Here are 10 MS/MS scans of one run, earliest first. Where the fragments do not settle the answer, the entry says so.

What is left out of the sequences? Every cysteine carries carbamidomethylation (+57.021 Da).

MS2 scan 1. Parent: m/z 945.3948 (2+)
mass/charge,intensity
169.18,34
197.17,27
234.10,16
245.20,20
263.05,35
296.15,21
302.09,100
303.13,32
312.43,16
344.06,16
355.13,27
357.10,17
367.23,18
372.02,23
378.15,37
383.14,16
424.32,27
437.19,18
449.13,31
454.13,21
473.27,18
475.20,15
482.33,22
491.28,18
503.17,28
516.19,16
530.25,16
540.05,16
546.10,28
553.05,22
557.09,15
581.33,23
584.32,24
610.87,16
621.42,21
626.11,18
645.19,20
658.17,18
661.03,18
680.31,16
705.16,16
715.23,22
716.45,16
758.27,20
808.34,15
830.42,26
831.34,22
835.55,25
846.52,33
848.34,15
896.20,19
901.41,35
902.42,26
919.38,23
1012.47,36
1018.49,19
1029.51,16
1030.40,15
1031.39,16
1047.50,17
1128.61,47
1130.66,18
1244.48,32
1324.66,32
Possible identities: {"ADDM[+15.9949]PVVQADNQTSS[+79.9663]SK as its M+1 isotope": "65%", "ADDM[+15.9949]PVVQADNQTSSS[+79.9663]K as its M+1 isotope": "15%", "ADDM[+15.9949]PVVQADNQTS[+79.9663]SSK as its M+1 isotope": "10%", "ADDM[+15.9949]PVVQADNQT[+79.9663]SSSK as its M+1 isotope": "5%"}
Protein match: Vacuolar basic amino acid transporter 4 (VBA4, Q04602)
Assignments, taking the likeliest candidate:
* 169.18 = b2-H2O+
* 234.10 = y2+
* 302.09 = b3+
* 383.14 = y3-H2O+
* 449.13 = b4+
* 491.28 = y5-H3PO4+
* 546.10 = b5+
* 645.19 = b6+
* 848.34 = y8-H3PO4+
* 896.20 = precursor-H3PO4++
* 919.38 = y9-H3PO4+
* 1047.50 = y10-H3PO4+
* 1244.48 = y11+

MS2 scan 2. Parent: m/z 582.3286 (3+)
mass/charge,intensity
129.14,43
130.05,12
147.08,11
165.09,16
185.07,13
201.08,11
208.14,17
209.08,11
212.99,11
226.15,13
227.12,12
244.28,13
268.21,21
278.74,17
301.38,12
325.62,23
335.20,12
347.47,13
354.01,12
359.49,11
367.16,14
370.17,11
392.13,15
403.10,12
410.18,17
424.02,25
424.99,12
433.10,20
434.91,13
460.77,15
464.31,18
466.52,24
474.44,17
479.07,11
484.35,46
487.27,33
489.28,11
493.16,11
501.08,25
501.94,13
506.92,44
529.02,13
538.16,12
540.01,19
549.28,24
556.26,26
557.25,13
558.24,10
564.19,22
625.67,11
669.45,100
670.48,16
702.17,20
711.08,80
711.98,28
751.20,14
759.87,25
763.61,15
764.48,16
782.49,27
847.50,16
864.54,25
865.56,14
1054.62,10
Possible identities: {"KPPGIVGNTLLS[+79.9663]PSRK as its M+1 isotope": "98%"}
Mods: phosphorylation on S12
Formula: C74H131N22O24P
Protein match: Multivesicular body sorting factor 12 (MVB12, P42939)
Assignments:
* 129.14 = y1-H2O+
* 147.08 = y1+
* 208.14 = b2-H2O+
* 226.15 = b2+
* 244.28 = y4++
* 433.10 = b9++
* 487.27 = y4+
* 489.28 = b10++
* 493.16 = b5+
* 506.92 = y14+++ or y15-H3PO4+++
* 556.26 = y5-H3PO4+
* 669.45 = y6-H3PO4+
* 670.48 = y6-H3PO4+ isotope
* 711.08 = y14-H3PO4++ or y13++
* 759.87 = y14++
* 763.61 = b8+
* 782.49 = y7-H3PO4+
* 864.54 = b9+
* 865.56 = b9+ isotope
* 1054.62 = y10-H3PO4+

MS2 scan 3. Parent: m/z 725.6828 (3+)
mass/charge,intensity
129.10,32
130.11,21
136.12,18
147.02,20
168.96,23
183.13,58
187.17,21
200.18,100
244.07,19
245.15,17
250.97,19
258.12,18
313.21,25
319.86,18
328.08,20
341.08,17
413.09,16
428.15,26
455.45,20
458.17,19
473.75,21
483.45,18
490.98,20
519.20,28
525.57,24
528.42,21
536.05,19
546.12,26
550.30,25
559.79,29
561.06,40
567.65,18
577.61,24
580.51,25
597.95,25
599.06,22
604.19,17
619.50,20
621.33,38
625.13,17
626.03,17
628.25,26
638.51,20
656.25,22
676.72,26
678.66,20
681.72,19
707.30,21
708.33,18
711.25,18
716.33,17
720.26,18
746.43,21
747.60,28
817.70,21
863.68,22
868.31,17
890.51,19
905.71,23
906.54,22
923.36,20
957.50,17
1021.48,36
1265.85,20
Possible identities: {"AKNNHISASGNSTS[+79.9663]GDHRLK as its M+1 isotope": "20%", "AKNNHISASGNS[+79.9663]TSGDHRLK as its M+1 isotope": "15%", "AKNNHISASGNST[+79.9663]SGDHRLK as its M+1 isotope": "15%", "none of these": "50%"}
Assignments, taking the likeliest candidate:
* 129.10 = y1-H2O+
* 147.02 = y1+
* 183.13 = b2-NH3+
* 200.18 = b2+
* 428.15 = b4+
* 490.98 = b10++
* 597.95 = y10++
* 676.72 = b14-H3PO4++ or b19+++
* 707.30 = y6-H2O+
* 716.33 = b14-H2O++
* 923.36 = b9+

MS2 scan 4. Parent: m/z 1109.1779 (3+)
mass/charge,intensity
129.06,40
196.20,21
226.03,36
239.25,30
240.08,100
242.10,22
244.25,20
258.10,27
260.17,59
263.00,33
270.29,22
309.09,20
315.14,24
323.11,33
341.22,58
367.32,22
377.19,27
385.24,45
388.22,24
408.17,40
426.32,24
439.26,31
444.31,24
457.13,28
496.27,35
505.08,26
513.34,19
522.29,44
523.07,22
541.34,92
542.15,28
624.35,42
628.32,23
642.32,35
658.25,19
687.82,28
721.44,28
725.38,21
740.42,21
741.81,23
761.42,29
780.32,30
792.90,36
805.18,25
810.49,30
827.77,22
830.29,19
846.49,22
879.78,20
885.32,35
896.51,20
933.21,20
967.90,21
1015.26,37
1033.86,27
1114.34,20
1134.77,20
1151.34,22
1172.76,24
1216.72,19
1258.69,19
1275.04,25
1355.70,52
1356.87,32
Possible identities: {"EKT[+79.9663]PSVSETKTEEEENAPSSTSSSSIFDIK as its M+1 isotope": "35%", "EKTPSVS[+79.9663]ETKTEEEENAPSSTSSSSIFDIK as its M+1 isotope": "30%", "EKTPSVSETKT[+79.9663]EEEENAPSSTSSSSIFDIK as its M+1 isotope": "10%", "EKTPSVSET[+79.9663]KTEEEENAPSSTSSSSIFDIK as its M+1 isotope": "10%", "none of these": "15%"}
Protein match: DNA topoisomerase 2 (TOP2, P06786)
Assignments, taking the likeliest candidate:
* 129.06 = y1-H2O+
* 240.08 = b2-H2O+
* 242.10 = y2-H2O+
* 258.10 = b2+
* 260.17 = y2+
* 263.00 = b5-H3PO4++
* 341.22 = b3-H3PO4+
* 439.26 = b3+
* 522.29 = y4+
* 624.35 = b6-H3PO4+
* 810.49 = b22+++
* 896.51 = y8+
* 1033.86 = b18++
* 1134.77 = y21-H2O++
* 1355.70 = y13+
* 1356.87 = y13+ isotope

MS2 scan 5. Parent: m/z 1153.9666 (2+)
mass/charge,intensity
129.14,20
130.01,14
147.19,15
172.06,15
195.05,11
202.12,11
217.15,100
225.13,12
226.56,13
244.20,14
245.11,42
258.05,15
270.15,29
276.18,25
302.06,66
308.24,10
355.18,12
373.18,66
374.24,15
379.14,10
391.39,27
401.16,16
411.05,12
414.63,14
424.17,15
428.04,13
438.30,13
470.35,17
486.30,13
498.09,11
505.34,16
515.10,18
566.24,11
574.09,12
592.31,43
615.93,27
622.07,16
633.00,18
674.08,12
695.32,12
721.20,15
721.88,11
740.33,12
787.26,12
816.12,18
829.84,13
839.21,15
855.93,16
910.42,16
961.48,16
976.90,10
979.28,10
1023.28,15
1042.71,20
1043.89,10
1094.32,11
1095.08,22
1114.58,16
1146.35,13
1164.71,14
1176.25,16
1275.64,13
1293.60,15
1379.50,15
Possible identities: {"MIGVLNNSSES[+79.9663]DEEESNDEK as its M+1 isotope": "45%", "MIGVLNNSS[+79.9663]ESDEEESNDEK as its M+1 isotope": "40%", "MIGVLNNS[+79.9663]SESDEEESNDEK as its M+1 isotope": "10%"}
Protein match: 26S proteasome regulatory subunit RPN13 (RPN13, O13563)
Assignments, taking the likeliest candidate:
* 129.14 = y1-H2O+
* 147.19 = y1+
* 217.15 = a2+
* 245.11 = b2+
* 276.18 = y2+
* 302.06 = b3+
* 373.18 = a4+ or y3-H2O+
* 391.39 = y3+
* 401.16 = b4+
* 486.30 = a5+
* 505.34 = y4+
* 592.31 = y5+
* 721.20 = y6+
* 961.48 = y8-H2O+
* 979.28 = y8+
* 1094.32 = y9+
* 1114.58 = b11-H3PO4+
* 1379.50 = y12-H3PO4+

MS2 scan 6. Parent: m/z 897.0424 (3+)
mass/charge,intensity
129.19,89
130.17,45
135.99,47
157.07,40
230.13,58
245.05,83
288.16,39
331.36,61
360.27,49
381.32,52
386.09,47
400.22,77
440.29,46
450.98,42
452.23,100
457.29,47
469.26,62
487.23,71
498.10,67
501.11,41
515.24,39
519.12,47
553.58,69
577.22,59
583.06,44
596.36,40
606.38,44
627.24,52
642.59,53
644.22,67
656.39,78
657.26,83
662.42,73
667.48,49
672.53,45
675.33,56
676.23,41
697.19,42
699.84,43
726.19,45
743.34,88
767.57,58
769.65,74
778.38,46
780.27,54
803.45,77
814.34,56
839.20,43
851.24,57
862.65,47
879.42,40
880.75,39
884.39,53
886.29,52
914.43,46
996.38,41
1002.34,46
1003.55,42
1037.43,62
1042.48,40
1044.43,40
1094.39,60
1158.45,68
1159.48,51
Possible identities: {"VEEDGNVADEDDEIGVAQM[+15.9949]ASS[+79.9663]PSK as its M+1 isotope": "98%"}
Mods: oxidation on M19 and phosphorylation on S22
Formula: C104H167N28O51PS
Protein match: Kelch repeat-containing protein 1 (KEL1, P38853)
Assignments:
* 331.36 = y3+
* 400.22 = y4-H3PO4+
* 487.23 = y5-H3PO4+
* 498.10 = y4+
* 644.22 = b6+
* 656.39 = y6+
* 743.34 = b7+
* 803.45 = y7+
* 814.34 = b8+
* 879.42 = b17++
* 880.75 = y16++
* 1002.34 = y9+
* 1158.45 = y11+
* 1159.48 = y11+ isotope

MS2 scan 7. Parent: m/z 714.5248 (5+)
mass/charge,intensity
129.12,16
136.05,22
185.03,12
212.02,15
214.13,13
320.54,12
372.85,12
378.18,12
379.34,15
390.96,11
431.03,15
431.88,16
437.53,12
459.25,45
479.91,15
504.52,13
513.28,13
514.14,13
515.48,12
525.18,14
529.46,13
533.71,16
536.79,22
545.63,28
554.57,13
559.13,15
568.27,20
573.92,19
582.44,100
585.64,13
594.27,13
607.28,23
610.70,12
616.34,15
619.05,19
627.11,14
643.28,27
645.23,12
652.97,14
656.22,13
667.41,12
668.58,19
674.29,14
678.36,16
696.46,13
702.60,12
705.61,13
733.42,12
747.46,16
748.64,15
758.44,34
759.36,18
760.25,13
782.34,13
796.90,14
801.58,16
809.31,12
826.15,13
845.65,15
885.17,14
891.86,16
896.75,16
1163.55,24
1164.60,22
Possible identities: {"RART[+79.9663]LS[+79.9663]NPNDFQEPNYLLDPGNHPSDHFR as its M+1 isotope": "70%", "RARTLS[+79.9663]NPNDFQEPNY[+79.9663]LLDPGNHPSDHFR as its M+1 isotope": "15%", "RART[+79.9663]LSNPNDFQEPNY[+79.9663]LLDPGNHPSDHFR as its M+1 isotope": "10%"}
Protein match: Dihydrosphingosine 1-phosphate phosphatase LCB3 (LCB3, P47013)
Assignments, taking the likeliest candidate:
* 129.12 = a1+
* 136.05 = Y immonium
* 459.25 = y3+
* 479.91 = b8-H3PO4++
* 533.71 = y9++
* 536.79 = b9-H3PO4++
* 582.44 = y10++
* 594.27 = b10-H3PO4++
* 643.28 = y5-H2O+ or b10++
* 678.36 = b5+
* 696.46 = y12++
* 747.46 = b6-H3PO4+
* 758.44 = y6+
* 759.36 = y6+ isotope
* 891.86 = y15++ or b22+++
* 1163.55 = y10+
* 1164.60 = y10+ isotope

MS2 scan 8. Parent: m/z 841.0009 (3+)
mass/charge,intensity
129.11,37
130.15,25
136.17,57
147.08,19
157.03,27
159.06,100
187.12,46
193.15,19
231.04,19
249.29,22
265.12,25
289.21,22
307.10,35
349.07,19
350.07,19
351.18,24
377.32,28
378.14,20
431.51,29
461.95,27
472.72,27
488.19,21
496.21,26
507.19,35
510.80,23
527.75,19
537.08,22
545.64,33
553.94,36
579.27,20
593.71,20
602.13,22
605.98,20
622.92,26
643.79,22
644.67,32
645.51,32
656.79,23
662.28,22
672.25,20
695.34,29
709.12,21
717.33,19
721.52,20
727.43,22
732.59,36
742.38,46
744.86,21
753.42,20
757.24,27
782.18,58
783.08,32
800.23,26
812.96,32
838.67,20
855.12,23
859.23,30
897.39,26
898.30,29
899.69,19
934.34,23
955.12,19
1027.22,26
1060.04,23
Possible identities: {"GVGYIYES[+79.9663]EVSDDEDSSTEACK as its M+1 isotope": "55%", "GVGYIYESEVS[+79.9663]DDEDSSTEACK as its M+1 isotope": "25%", "GVGYIY[+79.9663]ESEVSDDEDSSTEACK as its M+1 isotope": "15%"}
Protein match: Translation initiation factor eIF2B subunit epsilon (GCD6, P32501)
Assignments, taking the likeliest candidate:
* 129.11 = a2+ or y1-H2O+
* 136.17 = Y immonium
* 147.08 = y1+
* 157.03 = b2+
* 307.10 = y2+
* 377.32 = b4+
* 507.19 = y4+
* 672.25 = y12++
* 695.34 = y6+
* 782.18 = y7+
* 783.08 = y7+ isotope
* 897.39 = y8+
* 934.34 = y16++

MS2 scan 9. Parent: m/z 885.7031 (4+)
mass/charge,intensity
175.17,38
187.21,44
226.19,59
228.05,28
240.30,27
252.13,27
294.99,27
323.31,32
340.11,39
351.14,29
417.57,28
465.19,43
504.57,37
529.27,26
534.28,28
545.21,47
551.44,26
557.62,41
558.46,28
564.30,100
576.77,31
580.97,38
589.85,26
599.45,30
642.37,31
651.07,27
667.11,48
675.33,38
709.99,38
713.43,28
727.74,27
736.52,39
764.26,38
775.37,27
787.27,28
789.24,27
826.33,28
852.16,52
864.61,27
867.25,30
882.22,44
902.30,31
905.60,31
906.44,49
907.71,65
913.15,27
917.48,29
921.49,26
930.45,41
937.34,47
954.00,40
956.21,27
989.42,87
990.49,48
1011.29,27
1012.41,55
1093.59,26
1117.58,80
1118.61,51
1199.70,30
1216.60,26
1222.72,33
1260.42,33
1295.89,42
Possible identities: {"LNQPSQSAQPPGVNVPNPQGGIAAVQSDLEQNQR as its M+1 isotope": "65%", "LNQPSQSAQPPGVNVPNPQ[+0.9840]GGIAAVQSDLEQNQR": "10%", "none of these": "25%"}
Assignments, taking the likeliest candidate:
* 175.17 = y1+
* 228.05 = b2+
* 545.21 = y4+
* 736.52 = y13++
* 787.27 = y6+
* 826.33 = b8+
* 902.30 = y7+
* 906.44 = y17++
* 989.42 = y8+
* 990.49 = y8+ isotope
* 1011.29 = y19++
* 1117.58 = y9+
* 1118.61 = y9+ isotope
* 1216.60 = y10+

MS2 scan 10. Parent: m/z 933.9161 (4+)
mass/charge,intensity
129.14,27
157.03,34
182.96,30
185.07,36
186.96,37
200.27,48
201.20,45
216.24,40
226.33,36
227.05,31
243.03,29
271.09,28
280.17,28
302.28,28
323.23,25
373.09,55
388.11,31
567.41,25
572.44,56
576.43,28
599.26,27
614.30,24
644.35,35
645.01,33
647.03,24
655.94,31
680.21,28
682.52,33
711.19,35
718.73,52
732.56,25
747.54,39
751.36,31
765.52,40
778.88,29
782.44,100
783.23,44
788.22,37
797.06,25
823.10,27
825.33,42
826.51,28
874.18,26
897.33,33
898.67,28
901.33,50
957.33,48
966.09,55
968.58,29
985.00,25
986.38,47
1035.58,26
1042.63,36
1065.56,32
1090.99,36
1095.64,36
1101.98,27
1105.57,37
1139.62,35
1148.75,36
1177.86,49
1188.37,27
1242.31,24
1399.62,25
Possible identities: {"SREAQSEESEDEESGS[+79.9663]KEN[+0.9840]GEPLSYDPLGNLIR": "70%", "none of these": "30%"}
Assignments:
* 157.03 = y1-H2O+
* 186.96 = b3++
* 216.24 = a2+
* 271.09 = y2-NH3+
* 373.09 = b3+
* 567.41 = b10++
* 572.44 = y5+
* 782.44 = y7+
* 788.22 = b7+
* 897.33 = y8+
* 986.38 = b9-H2O+
* 1095.64 = b19++
* 1139.62 = b21-H3PO4++
* 1188.37 = b21++ or b22-H3PO4++
* 1399.62 = y25-H2O++

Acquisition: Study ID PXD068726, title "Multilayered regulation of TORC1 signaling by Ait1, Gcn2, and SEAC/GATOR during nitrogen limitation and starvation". The sample derives from Saccharomyces cerevisiae. Enzymatic digestion was performed using trypsin. Which instrument? Orbitrap Fusion Lumos. Fragment m/z values are accurate only to about 0.5.